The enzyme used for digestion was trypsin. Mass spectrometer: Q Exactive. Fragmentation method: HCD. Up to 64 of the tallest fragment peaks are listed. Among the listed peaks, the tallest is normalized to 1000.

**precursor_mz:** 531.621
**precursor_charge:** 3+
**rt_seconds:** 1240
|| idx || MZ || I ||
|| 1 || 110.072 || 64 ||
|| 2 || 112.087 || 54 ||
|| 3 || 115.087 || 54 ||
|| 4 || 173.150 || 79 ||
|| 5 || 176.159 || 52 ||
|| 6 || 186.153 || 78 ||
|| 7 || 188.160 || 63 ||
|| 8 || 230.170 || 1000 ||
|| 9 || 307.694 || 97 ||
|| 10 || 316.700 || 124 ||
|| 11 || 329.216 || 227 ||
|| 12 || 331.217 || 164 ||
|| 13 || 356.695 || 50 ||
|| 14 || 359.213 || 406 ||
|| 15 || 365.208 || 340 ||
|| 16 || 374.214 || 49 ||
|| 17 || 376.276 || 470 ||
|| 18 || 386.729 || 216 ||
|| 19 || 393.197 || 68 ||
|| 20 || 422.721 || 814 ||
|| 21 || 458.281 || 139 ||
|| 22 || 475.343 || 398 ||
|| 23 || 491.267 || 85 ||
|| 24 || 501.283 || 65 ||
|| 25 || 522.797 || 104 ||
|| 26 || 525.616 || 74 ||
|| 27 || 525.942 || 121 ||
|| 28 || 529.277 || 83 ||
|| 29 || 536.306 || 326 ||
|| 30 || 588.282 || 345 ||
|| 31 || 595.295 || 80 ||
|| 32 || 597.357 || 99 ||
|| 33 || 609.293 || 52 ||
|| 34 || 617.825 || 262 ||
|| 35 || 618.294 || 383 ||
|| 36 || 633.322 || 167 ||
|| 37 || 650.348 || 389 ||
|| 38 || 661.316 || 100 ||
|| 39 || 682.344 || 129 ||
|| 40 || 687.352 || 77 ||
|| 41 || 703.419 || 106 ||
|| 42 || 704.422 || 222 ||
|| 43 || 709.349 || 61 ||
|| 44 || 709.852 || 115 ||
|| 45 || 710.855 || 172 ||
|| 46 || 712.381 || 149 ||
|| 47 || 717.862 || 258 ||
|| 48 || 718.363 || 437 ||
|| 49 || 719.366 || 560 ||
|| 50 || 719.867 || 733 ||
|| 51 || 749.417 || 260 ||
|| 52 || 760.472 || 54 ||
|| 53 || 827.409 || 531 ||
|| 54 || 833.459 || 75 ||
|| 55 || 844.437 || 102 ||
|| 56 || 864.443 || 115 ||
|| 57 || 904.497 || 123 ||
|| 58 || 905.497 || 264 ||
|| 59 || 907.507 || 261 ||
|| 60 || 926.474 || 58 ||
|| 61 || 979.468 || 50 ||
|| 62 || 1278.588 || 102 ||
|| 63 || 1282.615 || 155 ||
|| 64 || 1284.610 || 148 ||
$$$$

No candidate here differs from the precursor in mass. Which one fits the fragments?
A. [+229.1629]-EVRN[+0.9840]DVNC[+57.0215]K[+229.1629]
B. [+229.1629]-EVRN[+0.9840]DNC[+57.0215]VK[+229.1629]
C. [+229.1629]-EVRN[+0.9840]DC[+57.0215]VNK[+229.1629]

Option A.

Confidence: 0.99
Identified fragments: 112.09 is Imm-R-17, 230.17 is intact tag, 307.69 is b3^2, 331.22 is a1, 356.70 is b4-17^2, 359.21 is b1, 365.21 is b4^2, 376.28 is y1, 422.72 is b5^2, 458.28 is b2, 525.62 is precursor-18^3, 525.94 is precursor-17^3, 529.28 is b7^2, 536.31 is y2, 597.36 is b3-17, 609.29 is b8^2, 617.83 is y8^2, 633.32 is y3-17, 650.35 is y3, 712.38 is b4-17, 749.42 is y4, 827.41 is b5-17, 844.44 is b5, 864.44 is y5, 926.47 is b6-17, 979.47 is y6